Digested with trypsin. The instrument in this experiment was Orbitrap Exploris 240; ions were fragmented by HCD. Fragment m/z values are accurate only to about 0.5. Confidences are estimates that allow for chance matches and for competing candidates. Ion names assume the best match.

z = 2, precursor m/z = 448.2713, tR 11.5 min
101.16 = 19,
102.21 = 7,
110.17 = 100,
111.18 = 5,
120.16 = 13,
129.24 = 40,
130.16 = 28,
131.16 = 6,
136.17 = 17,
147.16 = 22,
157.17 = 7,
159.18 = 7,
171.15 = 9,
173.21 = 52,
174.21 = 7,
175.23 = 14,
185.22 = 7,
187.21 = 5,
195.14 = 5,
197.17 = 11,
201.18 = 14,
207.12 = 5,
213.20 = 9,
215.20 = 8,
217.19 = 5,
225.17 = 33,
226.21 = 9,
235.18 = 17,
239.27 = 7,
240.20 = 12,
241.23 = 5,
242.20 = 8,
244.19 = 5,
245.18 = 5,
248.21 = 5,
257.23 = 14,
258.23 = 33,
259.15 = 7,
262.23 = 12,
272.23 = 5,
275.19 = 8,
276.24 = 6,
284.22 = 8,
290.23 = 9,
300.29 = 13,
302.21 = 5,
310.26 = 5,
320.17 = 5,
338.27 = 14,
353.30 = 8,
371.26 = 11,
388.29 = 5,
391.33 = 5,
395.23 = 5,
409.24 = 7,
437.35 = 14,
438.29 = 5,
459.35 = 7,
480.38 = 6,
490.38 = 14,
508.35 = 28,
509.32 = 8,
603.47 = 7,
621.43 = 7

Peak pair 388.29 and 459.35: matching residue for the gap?
A residue mass of 71.04, that of alanine (A), matches the observed gap of 71.06.

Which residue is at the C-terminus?
Lysine, K.

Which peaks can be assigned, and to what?
y1-H2O 129.24
y1 147.16
a2 197.17
b2-H2O 207.12
b2 225.17
y2-H2O 257.23
y2-NH3 258.23
y2 275.19
a3 310.26
b3-H2O 320.17
b3 338.27
y3-NH3 371.26
y3 388.29
b4 437.35
b4 isotope 438.29
y4 459.35
a5 480.38
b5-H2O 490.38
b5 508.35
b5 isotope 509.32
b6-H2O 603.47
b6 621.43

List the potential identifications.
HSLVALQK [99%]